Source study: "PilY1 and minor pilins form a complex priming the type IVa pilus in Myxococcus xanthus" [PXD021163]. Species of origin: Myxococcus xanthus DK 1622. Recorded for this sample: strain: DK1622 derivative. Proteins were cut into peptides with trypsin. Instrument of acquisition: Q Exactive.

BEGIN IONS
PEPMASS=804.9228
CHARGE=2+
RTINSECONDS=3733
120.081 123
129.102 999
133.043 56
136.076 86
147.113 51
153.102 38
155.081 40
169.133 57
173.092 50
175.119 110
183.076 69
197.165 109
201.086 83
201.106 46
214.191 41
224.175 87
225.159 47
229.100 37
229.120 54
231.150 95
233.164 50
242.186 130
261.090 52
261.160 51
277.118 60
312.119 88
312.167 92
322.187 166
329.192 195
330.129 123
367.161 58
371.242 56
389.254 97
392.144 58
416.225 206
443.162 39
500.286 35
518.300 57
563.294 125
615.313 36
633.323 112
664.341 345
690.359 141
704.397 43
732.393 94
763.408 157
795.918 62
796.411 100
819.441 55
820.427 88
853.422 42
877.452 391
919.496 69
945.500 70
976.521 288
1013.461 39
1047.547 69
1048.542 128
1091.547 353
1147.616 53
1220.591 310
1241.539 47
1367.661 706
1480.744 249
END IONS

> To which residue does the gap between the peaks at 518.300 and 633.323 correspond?
Gap: 115.023 | Match: aspartate (D) | Residue mass: 115.027

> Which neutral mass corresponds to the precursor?
1607.831 Da. Working: subtract the proton mass 1.00728 from the m/z, then multiply by 2.

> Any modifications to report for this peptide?
Modifications to report: none.

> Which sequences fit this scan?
{"KLFEDVNVTFSPGR": "99%"}

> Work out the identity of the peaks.
y1 (175.12) | y3 (329.19) | y4 (416.23) | y5 (563.29) | y6 (664.34) | y7 (763.41) | y8 (877.45) | y9 (976.52) | y10 (1091.55) | y11 (1220.59) | y12 (1367.66) | y13 (1480.74) | b2 (242.19) | b3 (389.25) | b4 (518.30) | b5 (633.32) | b6 (732.39) | b8 (945.50) | y3-NH3 (312.17) | b2-H2O (224.18) | b2-NH3 (225.16) | b3-H2O (371.24) | b4-H2O (500.29) | b5-H2O (615.31) | a2 (214.19) | a6 (704.40) | precursor-H2O++ (795.92) | precursor-NH3++ (796.41) | int PG (155.08) | int LF-CO (233.16) | int LF (261.16) | int FE (277.12) | int FED (392.14) | immonium F (120.08)